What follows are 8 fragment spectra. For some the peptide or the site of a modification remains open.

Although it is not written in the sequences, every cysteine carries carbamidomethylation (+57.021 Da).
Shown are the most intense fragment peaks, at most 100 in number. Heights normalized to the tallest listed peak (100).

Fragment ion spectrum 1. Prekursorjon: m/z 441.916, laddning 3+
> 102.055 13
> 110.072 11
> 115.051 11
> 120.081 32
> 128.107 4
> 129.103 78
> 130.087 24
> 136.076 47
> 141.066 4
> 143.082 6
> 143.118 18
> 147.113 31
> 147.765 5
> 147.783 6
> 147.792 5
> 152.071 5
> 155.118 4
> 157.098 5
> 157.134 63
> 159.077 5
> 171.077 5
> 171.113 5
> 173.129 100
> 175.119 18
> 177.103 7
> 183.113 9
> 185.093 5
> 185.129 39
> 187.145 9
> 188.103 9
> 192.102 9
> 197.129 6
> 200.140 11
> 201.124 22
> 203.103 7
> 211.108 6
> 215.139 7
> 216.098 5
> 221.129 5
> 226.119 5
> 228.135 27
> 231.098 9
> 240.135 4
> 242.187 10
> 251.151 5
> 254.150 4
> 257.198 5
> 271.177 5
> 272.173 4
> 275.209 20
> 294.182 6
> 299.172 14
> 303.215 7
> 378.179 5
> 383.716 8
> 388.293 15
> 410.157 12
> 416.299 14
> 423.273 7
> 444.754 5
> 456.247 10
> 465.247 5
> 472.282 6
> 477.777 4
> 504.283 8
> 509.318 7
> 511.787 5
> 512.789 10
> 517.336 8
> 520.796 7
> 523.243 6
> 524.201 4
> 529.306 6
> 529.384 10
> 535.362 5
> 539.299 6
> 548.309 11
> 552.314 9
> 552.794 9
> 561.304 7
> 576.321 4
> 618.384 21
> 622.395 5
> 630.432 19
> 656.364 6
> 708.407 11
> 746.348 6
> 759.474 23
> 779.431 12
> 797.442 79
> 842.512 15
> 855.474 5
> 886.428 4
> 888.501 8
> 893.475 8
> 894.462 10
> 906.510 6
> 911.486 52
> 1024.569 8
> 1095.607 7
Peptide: SLNTM[+15.9949]ETLLKR via the M+2 peak
ID confidence: 90%
Other possibilities: none
Modifications: oxidation on M5
Explained peaks: Imm-E 102.055; a2 173.129; y1 175.119; b2-H2O 183.113; y3-NH3(2+) 200.140; b2 201.124; y2 303.215; y3 416.299; y7-H2O(2+) 444.754; y8-CH4SO(2+) 472.282; y8(2+) 504.283; y9-CH4SO(2+) 529.306; y4 529.384; y9-NH3(2+) 552.794; y9(2+) 561.304; y5 630.432; y6 759.474; y7-CH4SO 842.512; y7-H2O 888.501; y7 906.510

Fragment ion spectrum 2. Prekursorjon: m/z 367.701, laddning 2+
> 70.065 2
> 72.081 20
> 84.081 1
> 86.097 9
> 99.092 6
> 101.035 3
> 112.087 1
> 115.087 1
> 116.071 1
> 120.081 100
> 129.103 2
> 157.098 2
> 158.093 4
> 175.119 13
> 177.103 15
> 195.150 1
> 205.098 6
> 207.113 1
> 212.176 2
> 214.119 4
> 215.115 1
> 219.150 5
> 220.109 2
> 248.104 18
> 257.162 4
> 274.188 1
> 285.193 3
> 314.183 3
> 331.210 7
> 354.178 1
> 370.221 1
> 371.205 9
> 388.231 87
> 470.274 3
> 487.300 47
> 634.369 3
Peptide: [+42.0106]-GFVGGVR via the M+1 peak
ID confidence: 90%
Other possibilities: none
Modifications: acetylation on the N-terminus
Explained peaks: Imm-V 72.081; Imm-R-NH3 112.087; Imm-F 120.081; internal VG-CO 129.103; internal VG 157.098; y1-NH3 158.093; y1 175.119; internal VGG 214.119; y2-NH3 257.162; y2 274.188; y3-NH3 314.183; y3 331.210; y4-H2O 370.221; y4-NH3 371.205; y4 388.231; y5-NH3 470.274; y5 487.300; y6 634.369

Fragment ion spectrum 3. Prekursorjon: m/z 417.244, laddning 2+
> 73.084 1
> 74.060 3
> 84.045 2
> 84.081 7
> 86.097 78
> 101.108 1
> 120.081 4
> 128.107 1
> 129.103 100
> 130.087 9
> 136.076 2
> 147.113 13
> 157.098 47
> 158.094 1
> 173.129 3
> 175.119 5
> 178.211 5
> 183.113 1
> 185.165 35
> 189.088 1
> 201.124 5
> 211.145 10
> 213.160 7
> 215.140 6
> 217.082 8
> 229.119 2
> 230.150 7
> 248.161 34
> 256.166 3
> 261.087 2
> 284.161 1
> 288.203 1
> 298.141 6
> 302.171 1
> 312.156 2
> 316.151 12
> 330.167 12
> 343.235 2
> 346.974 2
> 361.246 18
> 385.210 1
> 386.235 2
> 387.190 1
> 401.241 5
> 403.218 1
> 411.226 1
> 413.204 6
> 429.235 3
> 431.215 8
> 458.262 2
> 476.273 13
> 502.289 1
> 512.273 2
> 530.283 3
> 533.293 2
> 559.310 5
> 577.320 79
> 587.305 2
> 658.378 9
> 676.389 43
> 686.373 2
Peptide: GVVTN[+0.9840]ITK via the M+1 peak
ID confidence: 99%
Other possibilities: none
Modifications: deamidation on N5
Explained peaks: Imm-T 74.060; Imm-K-NH3 84.081; Imm-L/I 86.097; Imm-K 101.108; a2 129.103; y1-NH3 130.087; y1 147.113; b2 157.098; internal VT-CO 173.129; internal VT-H2O 183.113; internal TN[+0.9840]-CO 189.088; internal VT 201.124; internal IT 215.140; internal TN[+0.9840] 217.082; internal N[+0.9840]I 229.119; y2-H2O 230.150; y2 248.161; b3 256.166; internal VTN[+0.9840]-H2O 298.141; internal TN[+0.9840]I-H2O 312.156; internal VTN[+0.9840] 316.151; internal TN[+0.9840]I 330.167; y3-H2O 343.235; y3 361.246; internal VTN[+0.9840]I 429.235; internal TN[+0.9840]IT 431.215; y4-H2O 458.262; y4 476.273; y5-H2O 559.310; y5 577.320; y6-H2O 658.378; y6 676.389; b7 686.373

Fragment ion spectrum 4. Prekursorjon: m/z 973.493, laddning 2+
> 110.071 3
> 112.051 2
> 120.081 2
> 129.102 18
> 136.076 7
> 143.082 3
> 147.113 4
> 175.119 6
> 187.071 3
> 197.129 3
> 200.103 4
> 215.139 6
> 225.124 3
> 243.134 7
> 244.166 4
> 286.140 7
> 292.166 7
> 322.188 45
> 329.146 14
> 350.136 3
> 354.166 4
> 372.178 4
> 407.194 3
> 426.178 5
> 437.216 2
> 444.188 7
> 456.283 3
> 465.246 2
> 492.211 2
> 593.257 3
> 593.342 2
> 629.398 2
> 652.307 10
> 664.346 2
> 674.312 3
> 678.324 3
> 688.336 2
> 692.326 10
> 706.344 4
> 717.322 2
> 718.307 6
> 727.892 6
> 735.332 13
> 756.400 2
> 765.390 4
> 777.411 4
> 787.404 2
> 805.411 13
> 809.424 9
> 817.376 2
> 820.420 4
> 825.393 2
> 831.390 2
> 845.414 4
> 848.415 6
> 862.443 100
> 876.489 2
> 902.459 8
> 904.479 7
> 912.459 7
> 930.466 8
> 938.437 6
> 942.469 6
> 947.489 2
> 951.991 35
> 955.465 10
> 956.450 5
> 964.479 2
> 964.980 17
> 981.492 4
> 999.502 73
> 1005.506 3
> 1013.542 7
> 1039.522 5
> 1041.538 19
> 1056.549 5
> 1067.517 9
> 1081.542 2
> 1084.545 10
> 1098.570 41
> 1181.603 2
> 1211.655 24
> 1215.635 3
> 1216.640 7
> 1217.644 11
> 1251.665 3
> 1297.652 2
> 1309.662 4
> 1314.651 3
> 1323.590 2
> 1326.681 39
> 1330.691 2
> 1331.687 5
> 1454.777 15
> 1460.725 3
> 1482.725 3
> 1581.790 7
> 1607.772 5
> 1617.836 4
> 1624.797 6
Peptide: [+42.0106]-VGEYKDIVHPISQDFR via the M+1 peak
ID confidence: 99%
Other possibilities: none
Modifications: acetylation on the N-terminus
Explained peaks: Imm-H 110.071; Imm-F 120.081; Imm-Y 136.076; y1 175.119; internal GE 187.071; internal YK 292.166; y2 322.188; internal GEY 350.136; internal YKD 407.194; y3 437.216; internal KDIV 456.283; internal DIVH 465.246; y5 652.307; internal PISQDF 688.336; y12(2+) 727.892; y6 765.390; y13(2+) 809.424; y7-NH3 845.414; y7 862.443; y15(2+) 902.459; p-NH3(2+) 964.479; p-NH3(2+) M+1 964.980; y8-H2O 981.492; y8 999.502; y9-NH3 1081.542; y9 1098.570; y10 1211.655; y11-NH3 1309.662; y11 1326.681; y12 1454.777; y13 1617.836

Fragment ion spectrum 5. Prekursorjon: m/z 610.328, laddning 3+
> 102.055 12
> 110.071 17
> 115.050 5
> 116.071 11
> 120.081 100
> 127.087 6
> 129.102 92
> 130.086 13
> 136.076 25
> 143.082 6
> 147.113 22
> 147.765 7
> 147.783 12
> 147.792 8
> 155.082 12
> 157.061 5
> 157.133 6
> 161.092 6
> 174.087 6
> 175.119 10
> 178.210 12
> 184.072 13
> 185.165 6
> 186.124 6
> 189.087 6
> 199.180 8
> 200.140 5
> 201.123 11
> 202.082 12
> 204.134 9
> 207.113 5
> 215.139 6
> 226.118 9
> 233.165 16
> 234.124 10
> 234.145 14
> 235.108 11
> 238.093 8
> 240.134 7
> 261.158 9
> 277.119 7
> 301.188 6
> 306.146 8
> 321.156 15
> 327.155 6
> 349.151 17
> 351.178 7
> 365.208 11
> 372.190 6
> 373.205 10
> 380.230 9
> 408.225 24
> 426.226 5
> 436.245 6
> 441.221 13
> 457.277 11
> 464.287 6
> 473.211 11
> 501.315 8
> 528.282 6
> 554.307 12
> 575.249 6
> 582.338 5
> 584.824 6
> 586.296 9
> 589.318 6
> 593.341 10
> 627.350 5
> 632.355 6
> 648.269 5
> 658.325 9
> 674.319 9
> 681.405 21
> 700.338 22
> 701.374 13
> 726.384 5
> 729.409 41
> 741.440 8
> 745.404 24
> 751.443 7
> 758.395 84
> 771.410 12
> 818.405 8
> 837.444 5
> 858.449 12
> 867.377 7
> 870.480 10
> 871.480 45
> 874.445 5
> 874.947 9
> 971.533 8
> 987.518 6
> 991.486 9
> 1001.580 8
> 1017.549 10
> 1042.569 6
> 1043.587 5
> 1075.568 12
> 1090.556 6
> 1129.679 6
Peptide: no reliable match

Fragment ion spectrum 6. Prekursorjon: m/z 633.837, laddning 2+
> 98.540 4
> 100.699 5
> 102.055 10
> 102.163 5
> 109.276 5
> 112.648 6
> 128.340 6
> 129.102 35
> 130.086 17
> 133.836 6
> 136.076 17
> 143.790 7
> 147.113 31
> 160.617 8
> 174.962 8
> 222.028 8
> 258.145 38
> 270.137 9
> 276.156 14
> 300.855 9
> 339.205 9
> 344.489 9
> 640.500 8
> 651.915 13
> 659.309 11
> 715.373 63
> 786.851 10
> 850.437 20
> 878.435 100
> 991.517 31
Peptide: no confident match

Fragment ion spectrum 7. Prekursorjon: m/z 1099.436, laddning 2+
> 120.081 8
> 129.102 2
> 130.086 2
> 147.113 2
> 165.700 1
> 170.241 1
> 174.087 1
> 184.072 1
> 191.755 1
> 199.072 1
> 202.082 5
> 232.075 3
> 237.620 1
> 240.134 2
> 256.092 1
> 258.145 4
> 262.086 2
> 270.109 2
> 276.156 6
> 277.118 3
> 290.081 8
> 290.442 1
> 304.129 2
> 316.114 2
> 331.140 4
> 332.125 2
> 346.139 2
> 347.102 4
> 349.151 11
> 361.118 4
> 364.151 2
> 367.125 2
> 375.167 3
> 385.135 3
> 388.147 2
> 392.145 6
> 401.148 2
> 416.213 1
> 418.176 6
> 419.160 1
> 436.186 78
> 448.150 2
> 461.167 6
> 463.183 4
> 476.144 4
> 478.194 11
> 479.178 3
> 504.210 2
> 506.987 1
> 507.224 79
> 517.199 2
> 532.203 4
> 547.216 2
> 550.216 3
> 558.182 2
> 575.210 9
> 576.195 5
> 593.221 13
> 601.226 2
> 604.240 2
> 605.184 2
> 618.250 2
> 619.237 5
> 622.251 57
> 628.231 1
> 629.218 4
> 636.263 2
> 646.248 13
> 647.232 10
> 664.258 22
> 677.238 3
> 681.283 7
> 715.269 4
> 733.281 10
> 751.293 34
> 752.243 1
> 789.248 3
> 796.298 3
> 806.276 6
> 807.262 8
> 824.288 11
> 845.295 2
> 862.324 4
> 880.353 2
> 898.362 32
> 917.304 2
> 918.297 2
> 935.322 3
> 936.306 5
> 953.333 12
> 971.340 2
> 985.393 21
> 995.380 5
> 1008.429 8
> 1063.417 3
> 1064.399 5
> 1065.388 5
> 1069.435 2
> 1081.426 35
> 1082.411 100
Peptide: no confident match

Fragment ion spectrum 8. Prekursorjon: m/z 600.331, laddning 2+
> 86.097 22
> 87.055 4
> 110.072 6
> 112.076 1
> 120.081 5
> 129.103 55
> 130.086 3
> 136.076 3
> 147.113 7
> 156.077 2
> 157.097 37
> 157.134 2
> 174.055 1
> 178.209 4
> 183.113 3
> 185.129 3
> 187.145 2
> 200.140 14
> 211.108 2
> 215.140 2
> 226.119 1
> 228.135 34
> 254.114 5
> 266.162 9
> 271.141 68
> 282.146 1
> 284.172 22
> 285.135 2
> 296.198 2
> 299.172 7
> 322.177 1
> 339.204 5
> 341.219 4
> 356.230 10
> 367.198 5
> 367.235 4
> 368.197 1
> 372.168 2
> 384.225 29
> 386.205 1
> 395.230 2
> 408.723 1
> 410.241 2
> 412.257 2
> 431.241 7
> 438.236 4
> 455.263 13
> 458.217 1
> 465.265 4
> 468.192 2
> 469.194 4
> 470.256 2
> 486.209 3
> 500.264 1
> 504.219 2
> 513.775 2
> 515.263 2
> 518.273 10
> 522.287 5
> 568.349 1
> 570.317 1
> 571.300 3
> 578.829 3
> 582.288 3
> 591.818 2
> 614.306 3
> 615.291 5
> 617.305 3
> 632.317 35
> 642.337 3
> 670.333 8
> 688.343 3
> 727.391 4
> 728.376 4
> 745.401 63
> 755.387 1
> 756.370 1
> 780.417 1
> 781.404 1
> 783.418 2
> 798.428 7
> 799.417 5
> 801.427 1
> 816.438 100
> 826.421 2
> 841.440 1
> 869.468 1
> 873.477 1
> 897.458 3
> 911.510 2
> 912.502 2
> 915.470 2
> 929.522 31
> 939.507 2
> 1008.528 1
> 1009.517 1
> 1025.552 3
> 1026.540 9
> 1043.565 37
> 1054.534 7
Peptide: [+42.0106]-IN[+0.9840]LAINSFHK
ID confidence: 60%
Other possibilities: [+42.0106]-INLAINSFHK via the M+1 peak (30%)
Explained peaks under the best match: Imm-L/I 86.097; Imm-N 87.055; Imm-H 110.072; Imm-F 120.081; y1-H2O 129.103; y1-NH3 130.086; y1 147.113; internal LA-CO 157.134; internal LA 185.129; internal IN-CO 200.140; internal IN 228.135; y2-H2O 266.162; y2 284.172; internal FH 285.135; internal AIN 299.172; internal SFH 372.168; internal AINS 386.205; y7(2+) 408.723; internal LAIN 412.257; y3 431.241; y8(2+) 465.265; internal NSFH 486.209; y4-H2O 500.264; y9-H2O(2+) 513.775; y4 518.273; p-NH3(2+) 591.818; y5-H2O 614.306; y5-NH3 615.291; y5 632.317; y6-H2O 727.391; y6-NH3 728.376; y6 745.401; y7-H2O 798.428; y7-NH3 799.417; y7 816.438; y8-H2O 911.510; y8-NH3 912.502; y8 929.522; y9-H2O 1026.540

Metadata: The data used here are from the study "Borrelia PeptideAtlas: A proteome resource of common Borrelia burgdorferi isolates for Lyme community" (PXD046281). Species: Borreliella burgdorferi. Cultured spirochetes; membrane proteins enriched by surface biotinylation, total proteome fractionated by high pH reversed-phase chromatography; tryptic digests analysed by LC-MS/MS (Q Exactive and other instruments).